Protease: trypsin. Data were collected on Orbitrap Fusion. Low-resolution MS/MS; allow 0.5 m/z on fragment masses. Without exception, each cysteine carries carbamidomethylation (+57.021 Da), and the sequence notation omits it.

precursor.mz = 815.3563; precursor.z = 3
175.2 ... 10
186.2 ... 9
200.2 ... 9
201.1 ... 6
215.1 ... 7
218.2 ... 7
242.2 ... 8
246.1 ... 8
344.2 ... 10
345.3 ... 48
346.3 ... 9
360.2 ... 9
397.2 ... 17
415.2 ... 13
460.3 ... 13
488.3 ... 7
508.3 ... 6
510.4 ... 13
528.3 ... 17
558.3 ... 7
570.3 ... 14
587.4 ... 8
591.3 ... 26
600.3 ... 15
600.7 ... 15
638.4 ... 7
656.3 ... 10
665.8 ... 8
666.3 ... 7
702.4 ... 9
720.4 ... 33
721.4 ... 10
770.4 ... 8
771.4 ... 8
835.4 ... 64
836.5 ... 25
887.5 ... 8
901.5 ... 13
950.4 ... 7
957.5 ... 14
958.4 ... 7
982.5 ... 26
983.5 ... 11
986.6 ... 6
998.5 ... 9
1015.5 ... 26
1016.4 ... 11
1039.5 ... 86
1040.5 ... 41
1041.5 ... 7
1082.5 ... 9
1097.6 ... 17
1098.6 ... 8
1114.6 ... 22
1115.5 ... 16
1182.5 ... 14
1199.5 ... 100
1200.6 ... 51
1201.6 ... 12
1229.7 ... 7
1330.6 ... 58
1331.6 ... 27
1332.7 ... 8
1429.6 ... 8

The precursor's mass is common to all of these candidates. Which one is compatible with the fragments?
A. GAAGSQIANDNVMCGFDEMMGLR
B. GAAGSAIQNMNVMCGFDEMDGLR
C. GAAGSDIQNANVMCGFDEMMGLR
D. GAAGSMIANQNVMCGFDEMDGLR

Option B. Matched b and y ions by option: 11 for A, 23 for B, 8 for C and 19 for D.

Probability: 99%
Annotated peaks: 175.2 -> y1, 345.3 -> y3, 460.3 -> y4, 591.3 -> y5, 720.4 -> y6, 835.4 -> y7, 982.5 -> y8, 1039.5 -> y9, 1199.5 -> y10, 600.3 -> y10²⁺, 1330.6 -> y11, 665.8 -> y11²⁺, 1429.6 -> y12, 200.2 -> b3, 344.2 -> b5, 415.2 -> b6, 528.3 -> b7, 656.3 -> b8, 770.4 -> b9, 901.5 -> b10, 508.3 -> b11²⁺, 1114.6 -> b12, 702.4 -> y6-H2O, 1182.5 -> y10-NH3, 397.2 -> b6-H2O, 510.4 -> b7-H2O, 638.4 -> b8-H2O, 998.5 -> b11-NH3, 1097.6 -> b12-NH3, 1015.5 -> b11 or y17²⁺, 721.4 -> y6 M+1, 836.5 -> y7 M+1, 983.5 -> y8 M+1, 1040.5 -> y9 M+1, 1098.6 -> b12-NH3 M+1, 1115.5 -> b12 M+1, 1200.6 -> y10 M+1, 1331.6 -> y11 M+1